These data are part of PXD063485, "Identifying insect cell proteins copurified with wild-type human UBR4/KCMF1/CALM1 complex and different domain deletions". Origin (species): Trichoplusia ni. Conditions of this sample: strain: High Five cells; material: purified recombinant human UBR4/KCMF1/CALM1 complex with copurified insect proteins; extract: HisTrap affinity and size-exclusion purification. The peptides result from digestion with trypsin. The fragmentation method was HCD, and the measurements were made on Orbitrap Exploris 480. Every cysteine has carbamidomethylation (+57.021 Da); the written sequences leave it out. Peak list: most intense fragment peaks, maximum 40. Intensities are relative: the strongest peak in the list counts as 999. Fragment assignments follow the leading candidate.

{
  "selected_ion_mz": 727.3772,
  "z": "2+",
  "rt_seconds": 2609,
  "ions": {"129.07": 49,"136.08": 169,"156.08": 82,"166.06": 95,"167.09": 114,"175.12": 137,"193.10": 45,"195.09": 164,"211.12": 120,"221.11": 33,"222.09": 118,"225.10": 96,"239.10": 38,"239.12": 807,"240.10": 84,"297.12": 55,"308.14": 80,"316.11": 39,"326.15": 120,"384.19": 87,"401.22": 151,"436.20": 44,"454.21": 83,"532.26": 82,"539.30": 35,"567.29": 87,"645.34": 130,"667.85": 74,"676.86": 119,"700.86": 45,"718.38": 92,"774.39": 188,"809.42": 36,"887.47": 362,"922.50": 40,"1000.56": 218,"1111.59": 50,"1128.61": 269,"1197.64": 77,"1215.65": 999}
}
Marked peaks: 175.12 is y1 +R, 401.22 is y3 +PE, 532.26 is y4 +M, 645.34 is y5 +L, 774.39 is y6 +E, 887.47 is y7 +L, 1000.56 is y8 +L, 1128.61 is y9 +Q, 1215.65 is y10 +S, 676.86 is y11²⁺ +H, 239.12 is b2 +TH, 326.15 is b3 +S, 454.21 is b4 +Q, 567.29 is b5 +L, 809.42 is b7 +LE, 922.50 is b8 +L, 384.19 is y3-NH3, 1111.59 is y9-NH3, 1197.64 is y10-H2O, 667.85 is y11-H2O²⁺, 221.11 is b2-H2O, 308.14 is b3-H2O, 436.20 is b4-H2O, 211.12 is a2, 539.30 is a5, 718.38 is precursor-H2O²⁺, 225.10 is int HS
Plausible peptides:
1) THSQLLELMPER (prob. 0.99)
Mods: none | Chemical formula: C62H104N18O20S | Mass error: +0.2 ppm | Matched intensity: 81% | Bond coverage: 10 of 11 | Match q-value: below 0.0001 | Protein: E3 ubiquitin-protein ligase (LOC113498820, A0A7E5W2M6) | Organism: Trichoplusia ni | Precursor neutral mass: 1452.740 Da